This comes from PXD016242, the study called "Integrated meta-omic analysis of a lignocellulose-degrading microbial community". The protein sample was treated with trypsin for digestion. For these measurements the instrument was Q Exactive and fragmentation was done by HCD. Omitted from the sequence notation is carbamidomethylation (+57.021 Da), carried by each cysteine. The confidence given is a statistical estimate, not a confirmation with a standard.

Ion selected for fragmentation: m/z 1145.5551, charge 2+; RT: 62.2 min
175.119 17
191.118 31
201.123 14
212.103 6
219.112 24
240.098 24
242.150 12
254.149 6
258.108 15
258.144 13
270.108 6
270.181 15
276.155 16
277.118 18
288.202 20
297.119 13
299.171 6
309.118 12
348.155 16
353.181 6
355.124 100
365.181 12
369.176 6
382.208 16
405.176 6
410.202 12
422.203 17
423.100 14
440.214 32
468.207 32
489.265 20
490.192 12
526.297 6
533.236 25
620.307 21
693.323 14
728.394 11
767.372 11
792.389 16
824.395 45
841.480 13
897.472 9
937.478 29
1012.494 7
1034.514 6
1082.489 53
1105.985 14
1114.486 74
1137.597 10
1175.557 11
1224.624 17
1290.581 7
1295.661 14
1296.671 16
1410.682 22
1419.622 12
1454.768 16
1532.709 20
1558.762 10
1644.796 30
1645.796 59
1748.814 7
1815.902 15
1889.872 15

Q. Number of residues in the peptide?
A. Its length is 21 residues.

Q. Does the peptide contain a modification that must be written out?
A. No, nothing to report.

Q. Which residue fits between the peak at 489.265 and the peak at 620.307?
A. Observed 131.042, residue mass 131.040, matched to methionine (M).

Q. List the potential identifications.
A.
- AFEQGISFDASSILGFMNVEK - 99%

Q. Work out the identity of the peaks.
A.
a2	191.118
b2	219.112
y2-H2O	258.144
y2	276.155
QGI internal	299.171
b3	348.155
FEQ internal	405.176
y4	489.265
b5	533.236
y5	620.307
y6	767.372
y7	824.395
y8	937.478
y10	1137.597
y11	1224.624
y12	1295.661
y12 isotope	1296.671
y13	1410.682
y15	1644.796
y15 isotope	1645.796

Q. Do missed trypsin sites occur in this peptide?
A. No.

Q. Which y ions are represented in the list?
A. y2, y4, y5, y6, y7, y8, y10, y11, y12, y13 and y15.